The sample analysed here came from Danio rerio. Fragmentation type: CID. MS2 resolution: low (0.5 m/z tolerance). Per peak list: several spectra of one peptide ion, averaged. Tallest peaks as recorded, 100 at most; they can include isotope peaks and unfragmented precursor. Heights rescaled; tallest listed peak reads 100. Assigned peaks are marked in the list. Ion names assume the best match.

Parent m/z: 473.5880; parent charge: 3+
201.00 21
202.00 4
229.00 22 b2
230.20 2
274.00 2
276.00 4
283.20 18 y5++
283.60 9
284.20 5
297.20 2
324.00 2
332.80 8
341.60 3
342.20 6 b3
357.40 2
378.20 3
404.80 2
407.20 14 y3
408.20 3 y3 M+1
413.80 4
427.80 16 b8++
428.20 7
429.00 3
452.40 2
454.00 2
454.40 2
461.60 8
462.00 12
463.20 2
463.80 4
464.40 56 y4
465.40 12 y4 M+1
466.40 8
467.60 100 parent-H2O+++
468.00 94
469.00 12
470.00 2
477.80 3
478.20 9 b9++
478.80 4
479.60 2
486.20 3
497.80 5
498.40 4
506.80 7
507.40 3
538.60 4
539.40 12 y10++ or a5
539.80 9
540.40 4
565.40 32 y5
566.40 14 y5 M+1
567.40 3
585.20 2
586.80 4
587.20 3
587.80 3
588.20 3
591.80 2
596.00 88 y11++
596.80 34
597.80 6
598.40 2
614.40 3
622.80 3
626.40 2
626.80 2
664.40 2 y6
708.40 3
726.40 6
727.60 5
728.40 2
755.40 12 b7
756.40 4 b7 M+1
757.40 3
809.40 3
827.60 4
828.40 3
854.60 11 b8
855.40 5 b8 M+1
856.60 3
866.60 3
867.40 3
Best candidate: DLLKPGMVTGMTR
Certainty: 99%
Theoretical neutral mass: 1417.7421 Da | Intensity explained: 53% | Order taken from the database: D1-L2, K4-M7, M11-R13